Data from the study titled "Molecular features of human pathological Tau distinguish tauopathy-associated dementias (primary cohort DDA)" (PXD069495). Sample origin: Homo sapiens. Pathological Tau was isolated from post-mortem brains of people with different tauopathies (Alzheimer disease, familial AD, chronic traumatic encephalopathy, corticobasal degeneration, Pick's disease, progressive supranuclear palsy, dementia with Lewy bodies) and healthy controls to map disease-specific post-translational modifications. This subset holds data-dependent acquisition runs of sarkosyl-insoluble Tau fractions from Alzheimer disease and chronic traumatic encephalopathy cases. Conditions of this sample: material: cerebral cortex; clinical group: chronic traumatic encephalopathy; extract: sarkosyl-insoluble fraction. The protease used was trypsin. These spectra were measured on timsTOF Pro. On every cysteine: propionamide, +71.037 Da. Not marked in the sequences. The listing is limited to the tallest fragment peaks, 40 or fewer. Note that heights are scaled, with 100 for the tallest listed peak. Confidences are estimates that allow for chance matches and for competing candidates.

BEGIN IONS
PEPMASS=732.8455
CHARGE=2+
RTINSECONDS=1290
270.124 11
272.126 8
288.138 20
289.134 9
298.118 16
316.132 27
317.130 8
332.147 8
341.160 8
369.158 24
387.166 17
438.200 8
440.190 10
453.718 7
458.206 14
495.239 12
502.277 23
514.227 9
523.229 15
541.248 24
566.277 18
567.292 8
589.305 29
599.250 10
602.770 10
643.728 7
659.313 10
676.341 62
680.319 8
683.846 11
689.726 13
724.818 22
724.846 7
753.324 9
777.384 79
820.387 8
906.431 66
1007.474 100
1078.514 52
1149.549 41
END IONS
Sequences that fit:
- EWAATETSSQQAR, probability 99%
Modifications: none | Matched intensity: 78% | Bonds covered: 8 of 12 | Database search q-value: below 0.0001 | Species: Homo sapiens
Assignments: 502.28 (y4), 589.31 (y5 +S), 676.34 (y6 +S), 777.38 (y7 +T), 906.43 (y8 +E), 453.72 (y8++), 1007.47 (y9 +T), 1078.51 (y10 +A), 1149.55 (y11 +A), 316.13 (b2 +EW), 387.17 (b3 +A), 458.21 (b4 +A), 659.31 (y6-NH3), 495.24 (y9-H2O++), 566.28 (y11-H2O++), 298.12 (b2-H2O), 369.16 (b3-H2O), 440.19 (b4-H2O), 541.25 (b5-H2O), 288.14 (a2), 332.15 (internal-TET)